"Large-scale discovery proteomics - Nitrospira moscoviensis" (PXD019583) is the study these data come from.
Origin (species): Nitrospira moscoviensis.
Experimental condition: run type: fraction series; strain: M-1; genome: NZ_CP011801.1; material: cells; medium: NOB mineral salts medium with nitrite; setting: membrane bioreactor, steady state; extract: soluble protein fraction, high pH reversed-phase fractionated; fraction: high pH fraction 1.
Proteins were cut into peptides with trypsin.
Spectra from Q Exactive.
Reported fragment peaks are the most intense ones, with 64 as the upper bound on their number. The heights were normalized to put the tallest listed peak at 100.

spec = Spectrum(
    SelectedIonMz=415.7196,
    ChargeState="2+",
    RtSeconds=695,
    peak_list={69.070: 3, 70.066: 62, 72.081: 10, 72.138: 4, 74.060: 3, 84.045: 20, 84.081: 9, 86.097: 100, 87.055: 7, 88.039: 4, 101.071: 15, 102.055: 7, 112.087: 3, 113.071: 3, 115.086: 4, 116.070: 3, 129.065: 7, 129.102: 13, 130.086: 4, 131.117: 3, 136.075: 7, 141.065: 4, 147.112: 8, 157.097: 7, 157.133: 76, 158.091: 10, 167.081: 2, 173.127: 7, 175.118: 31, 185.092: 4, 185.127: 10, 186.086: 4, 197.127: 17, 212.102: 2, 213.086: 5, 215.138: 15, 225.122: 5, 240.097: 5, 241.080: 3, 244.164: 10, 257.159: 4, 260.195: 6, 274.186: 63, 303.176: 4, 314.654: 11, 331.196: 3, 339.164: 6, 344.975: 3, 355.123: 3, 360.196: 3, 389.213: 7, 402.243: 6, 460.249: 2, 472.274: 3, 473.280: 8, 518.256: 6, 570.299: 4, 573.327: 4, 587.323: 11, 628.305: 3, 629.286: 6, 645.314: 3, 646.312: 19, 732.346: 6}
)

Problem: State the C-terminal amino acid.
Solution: Residue: arginine (R).

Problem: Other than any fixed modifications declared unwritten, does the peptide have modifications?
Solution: No, there is none to report.

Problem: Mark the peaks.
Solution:
L/I immonium	86.10
a2	157.13
y2	274.19
y1	175.12
E-H2O immonium	84.05
y5	646.31
Q immonium	101.07
y5-H2O++	314.65
y1-NH3	158.09
b2	185.13
V immonium	72.08
E immonium	102.06
y3	389.21
y4	518.26
y5-NH3	629.29
D immonium	88.04
y2-NH3	257.16
y5-H2O	628.31
R-NH3 immonium	112.09

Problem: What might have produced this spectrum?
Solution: AIQEDVR
Est. probability: 99%
Other possibilities: none close

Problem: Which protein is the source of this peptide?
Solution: Glutamine--tRNA ligase (glnS, A0A0K2GIC4), residues 84 to 90.

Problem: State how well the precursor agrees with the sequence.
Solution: theoretical_mz=415.7220; error=-5.7 ppm.

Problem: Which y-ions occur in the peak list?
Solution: y1, y2, y3, y4 and y5.

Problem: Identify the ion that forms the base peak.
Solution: The signal at m/z 86.097 is annotated L/I immonium: the immonium ion of leucine or isoleucine.